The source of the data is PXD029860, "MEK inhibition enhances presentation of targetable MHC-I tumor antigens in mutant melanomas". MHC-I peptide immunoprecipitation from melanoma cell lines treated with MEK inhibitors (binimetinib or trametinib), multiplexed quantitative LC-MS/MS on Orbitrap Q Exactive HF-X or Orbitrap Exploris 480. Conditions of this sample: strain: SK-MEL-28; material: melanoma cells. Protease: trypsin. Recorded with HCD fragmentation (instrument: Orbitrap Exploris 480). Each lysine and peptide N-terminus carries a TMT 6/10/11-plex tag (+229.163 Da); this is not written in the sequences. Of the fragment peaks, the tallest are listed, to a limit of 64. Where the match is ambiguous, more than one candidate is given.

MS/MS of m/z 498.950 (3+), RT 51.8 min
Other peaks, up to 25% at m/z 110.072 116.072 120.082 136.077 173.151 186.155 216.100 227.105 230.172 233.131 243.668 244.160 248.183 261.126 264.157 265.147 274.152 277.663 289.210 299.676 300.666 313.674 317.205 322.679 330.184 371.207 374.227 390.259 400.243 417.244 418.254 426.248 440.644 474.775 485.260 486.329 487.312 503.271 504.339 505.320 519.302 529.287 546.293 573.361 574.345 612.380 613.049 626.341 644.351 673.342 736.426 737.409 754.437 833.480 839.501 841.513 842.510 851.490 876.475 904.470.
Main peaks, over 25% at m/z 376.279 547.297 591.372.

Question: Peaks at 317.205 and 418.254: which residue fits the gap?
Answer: A residue mass of 101.048, that of threonine (T), matches the observed gap of 101.049.

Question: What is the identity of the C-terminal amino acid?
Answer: Residue: lysine (K).

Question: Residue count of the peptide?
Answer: 9 amino acid residues.

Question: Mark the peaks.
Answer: y1 376.28 | y2 504.34 | y3 591.37 | y4 754.44 | y5 851.49 | y5++ 426.25 | y6++ 474.78 | b1 317.21 | b2 418.25 | b3 547.30 | b4 644.35 | b6 904.47 | y2-H2O 486.33 | y2-NH3 487.31 | y2-NH3++ 244.16 | y3-H2O 573.36 | y3-NH3 574.35 | y4-H2O 736.43 | y4-NH3 737.41 | y5-H2O 833.48 | y5-H2O++ 417.24 | b2-H2O 400.24 | b3-H2O 529.29 | b4-H2O 626.34 | a1 289.21 | a2 390.26 | a3 519.30 | a6 876.48 | internal SQ 216.10 | internal EP 227.11 | internal PY-CO 233.13 | internal PY 261.13 | Imm-Y 136.08 | whole tag 230.17

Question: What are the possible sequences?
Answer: STEPPYSQK
Match confidence: 0.99

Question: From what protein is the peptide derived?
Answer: Elongation factor 1-alpha 1 (EEF1A1, P68104), residues 157 to 165 (not unique: other genes encoding it, 1).

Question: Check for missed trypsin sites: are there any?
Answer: Count: 0.

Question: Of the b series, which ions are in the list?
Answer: b1, b2, b3, b4 and b6.